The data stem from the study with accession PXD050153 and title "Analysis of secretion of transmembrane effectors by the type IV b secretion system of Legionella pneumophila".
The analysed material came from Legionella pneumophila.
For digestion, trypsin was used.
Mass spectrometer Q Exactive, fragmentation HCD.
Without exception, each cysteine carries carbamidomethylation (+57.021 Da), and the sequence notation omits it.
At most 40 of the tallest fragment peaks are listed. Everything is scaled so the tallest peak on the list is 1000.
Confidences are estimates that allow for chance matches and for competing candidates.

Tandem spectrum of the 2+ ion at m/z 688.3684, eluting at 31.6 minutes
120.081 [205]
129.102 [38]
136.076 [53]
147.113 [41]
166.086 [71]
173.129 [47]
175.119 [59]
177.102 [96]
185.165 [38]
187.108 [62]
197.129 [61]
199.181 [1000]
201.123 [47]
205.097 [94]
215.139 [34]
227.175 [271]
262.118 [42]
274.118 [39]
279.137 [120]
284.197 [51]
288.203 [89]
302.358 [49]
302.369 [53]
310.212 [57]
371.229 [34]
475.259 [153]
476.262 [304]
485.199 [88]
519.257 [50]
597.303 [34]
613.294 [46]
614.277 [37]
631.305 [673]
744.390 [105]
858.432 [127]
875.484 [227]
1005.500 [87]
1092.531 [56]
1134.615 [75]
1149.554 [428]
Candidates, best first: {"LIGSFNLPSNADK": "very strong"}
PTMs: none
Calculated mass: 1374.7143 Da
Precursor mass error: +5.8 ppm
Backbone bonds with an ion: 7 of 12
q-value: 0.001
Stretches of unproven order: P8-D12
Labelled peaks: 120.081: Imm-F; 129.102: y1-H2O; 147.113: y1; 199.181: a2; 227.175: b2; 262.118: internal-FN; 284.197: b3; 371.229: b4; 485.199: internal-PSNAD; 613.294: y6-H2O; 614.277: y6-NH3; 631.305: y6; 744.390: y7; 858.432: y8; 1005.500: y9; 1092.531: y10; 1149.554: y11